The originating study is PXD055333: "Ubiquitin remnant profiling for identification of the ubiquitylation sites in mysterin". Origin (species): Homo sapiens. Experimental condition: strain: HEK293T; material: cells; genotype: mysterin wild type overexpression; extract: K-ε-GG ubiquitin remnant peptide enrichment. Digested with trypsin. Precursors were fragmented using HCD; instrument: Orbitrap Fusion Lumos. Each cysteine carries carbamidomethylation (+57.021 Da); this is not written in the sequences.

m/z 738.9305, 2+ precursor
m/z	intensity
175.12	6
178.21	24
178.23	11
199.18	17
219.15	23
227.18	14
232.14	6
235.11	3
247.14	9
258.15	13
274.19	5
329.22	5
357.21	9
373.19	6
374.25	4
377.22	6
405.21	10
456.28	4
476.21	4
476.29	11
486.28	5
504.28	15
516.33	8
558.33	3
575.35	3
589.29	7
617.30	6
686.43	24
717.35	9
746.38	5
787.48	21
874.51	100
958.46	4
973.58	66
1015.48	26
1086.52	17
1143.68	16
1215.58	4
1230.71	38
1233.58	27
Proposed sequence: VFSGLVSTGLK(+114.04)VR
Confidence in the match: confident
Modifications: a diglycine remnant of ubiquitin on K11; Calculated mass: 1475.8460 Da; Explained intensity: 65%; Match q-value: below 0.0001; Protein match: Elongation factor 2 (EEF2, P13639); Protein positions: 416-428
Identified fragments:
| m/z | ion |
|---|---|
| 175.12 | y1 |
| 219.15 | a2 |
| 235.11 | internal FS |
| 247.14 | b2 |
| 258.15 | internal SGL |
| 274.19 | y2 |
| 357.21 | internal SGLV |
| 373.19 | b4-H2O |
| 405.21 | internal FSGL |
| 476.29 | a5 |
| 486.28 | b5-H2O |
| 504.28 | b5 |
| 516.33 | y3 |
| 686.43 | y5 |
| 787.48 | y6 |
| 874.51 | y7 |
| 973.58 | y8 |
| 1143.68 | y10 |
| 1230.71 | y11 |